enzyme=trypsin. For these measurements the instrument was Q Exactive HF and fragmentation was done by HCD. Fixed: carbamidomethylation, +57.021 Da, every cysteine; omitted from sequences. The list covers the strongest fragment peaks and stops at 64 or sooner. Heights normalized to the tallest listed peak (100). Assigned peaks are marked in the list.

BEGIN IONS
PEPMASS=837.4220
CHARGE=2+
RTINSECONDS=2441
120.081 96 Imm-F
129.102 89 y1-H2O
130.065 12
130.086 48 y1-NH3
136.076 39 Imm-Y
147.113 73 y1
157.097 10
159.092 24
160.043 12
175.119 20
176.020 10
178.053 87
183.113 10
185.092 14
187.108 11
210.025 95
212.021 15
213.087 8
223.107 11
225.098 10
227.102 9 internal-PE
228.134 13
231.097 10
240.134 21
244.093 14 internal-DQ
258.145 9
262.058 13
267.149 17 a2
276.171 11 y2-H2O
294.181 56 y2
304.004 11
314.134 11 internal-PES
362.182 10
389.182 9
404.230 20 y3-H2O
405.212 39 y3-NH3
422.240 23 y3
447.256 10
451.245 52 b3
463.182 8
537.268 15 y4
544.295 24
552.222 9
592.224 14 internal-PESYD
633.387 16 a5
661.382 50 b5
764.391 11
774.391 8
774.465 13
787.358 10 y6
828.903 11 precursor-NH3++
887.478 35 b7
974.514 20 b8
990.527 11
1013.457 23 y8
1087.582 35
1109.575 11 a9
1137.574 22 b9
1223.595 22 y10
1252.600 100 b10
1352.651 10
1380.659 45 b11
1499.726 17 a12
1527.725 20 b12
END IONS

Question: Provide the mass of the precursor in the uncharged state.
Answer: Result 1672.829 Da; calc: (m/z − 1.00728) × 2.

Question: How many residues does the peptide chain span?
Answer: It has 13 residues.

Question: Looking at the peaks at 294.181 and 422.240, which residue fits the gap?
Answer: Gap of 128.059 observed, consistent with residue mass 128.059 for glutamine (Q).

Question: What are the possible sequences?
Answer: FFRPLPESYDQFK 0.99

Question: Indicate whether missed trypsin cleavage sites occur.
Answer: None.

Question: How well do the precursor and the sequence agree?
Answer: The theoretical value, m/z 837.4197, yields a relative error of +2.7 ppm.

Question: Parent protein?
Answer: Poly(A)-specific ribonuclease PNLDC1 (PNLDC1, Q8NA58), residues 268 to 280.